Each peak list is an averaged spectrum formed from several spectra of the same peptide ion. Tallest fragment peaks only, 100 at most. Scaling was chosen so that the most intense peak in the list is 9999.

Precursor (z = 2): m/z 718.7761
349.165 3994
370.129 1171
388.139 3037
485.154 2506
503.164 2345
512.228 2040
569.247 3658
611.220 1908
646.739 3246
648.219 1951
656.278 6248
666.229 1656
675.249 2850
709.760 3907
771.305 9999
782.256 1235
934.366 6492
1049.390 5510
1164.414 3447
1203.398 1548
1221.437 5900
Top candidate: SGAGDDYDSGYN[+0.9840]SK
Match probability: 99%
Alternatives: none in contention
Formula: C58H81N15O28 | Calculated monoisotopic mass: 1435.5375 Da | Intensity explained: 98% | Bonds covered: 12 of 13 | Order not fixed by the main ion series: S13-K14
Peaks accounted for: y_7 771.305 | y_8 934.366 | y_6 656.278 | y_11 1221.437 | y_9 1049.390 | y_3 349.165 | precursor-H2O++ 709.760 | y_5 569.247 | y_10 1164.414 | y_12++ 646.739 | b_5 388.139 | y_13++ 675.249 | b_6-H2O 485.154 | b_6 503.164 | y_4 512.228 | b_7-H2O 648.219 | y_11++ 611.220 | b_7 666.229 | b_12 1203.398 | b_5-H2O 370.129

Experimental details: The sample originates from Zea mays. Fragmentation = CID.